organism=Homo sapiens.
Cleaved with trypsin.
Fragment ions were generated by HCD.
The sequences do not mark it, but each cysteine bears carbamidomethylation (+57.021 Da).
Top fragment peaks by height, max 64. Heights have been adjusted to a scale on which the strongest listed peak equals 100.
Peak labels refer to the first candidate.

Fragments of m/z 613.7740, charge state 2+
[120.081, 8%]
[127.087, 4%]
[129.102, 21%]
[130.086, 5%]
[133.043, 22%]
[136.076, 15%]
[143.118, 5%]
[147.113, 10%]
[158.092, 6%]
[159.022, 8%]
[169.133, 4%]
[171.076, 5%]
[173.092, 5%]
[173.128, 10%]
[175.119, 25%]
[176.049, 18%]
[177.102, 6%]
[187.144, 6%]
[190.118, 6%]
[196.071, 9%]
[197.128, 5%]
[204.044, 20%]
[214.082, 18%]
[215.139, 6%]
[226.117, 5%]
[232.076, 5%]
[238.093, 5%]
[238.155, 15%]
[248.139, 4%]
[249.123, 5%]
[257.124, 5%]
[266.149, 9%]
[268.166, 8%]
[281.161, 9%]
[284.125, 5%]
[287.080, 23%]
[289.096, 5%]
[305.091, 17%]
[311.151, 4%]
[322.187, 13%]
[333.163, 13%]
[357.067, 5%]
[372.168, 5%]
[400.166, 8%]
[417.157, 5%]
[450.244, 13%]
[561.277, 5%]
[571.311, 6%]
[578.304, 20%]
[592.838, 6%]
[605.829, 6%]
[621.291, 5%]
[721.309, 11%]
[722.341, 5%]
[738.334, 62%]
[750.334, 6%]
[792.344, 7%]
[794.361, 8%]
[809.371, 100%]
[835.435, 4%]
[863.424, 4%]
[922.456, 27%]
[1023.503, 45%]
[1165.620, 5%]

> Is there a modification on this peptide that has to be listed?
Modified: yes (carbamylation on the N-terminus).

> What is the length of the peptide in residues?
Number of residues: 9.

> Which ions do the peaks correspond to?
y1 175.119, y2 322.187, y3 450.244, y4 578.304, y5 738.334, y6 809.371, y7 922.456, y8 1023.503, b1 204.044, b2 305.091, y1-NH3 158.092, y4-NH3 561.277, y5-NH3 721.309, y6-NH3 792.344, b2-H2O 287.080, b3-H2O 400.166, a1 176.049, TL-CO internal 187.144, TL-H2O internal 197.128, TL internal 215.139, AC internal 232.076, QQ internal 257.124, CQ internal 289.096, CQQ internal 417.157, imm F 120.081, imm C(cam) 133.043

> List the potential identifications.
[Carbamyl]-CTLACQQFR
Probability: 99%
Alternatives: none in contention

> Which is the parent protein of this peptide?
Protein XRP2 (RP2, O75695), residues 110 to 118.

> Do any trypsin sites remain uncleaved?
No site was missed.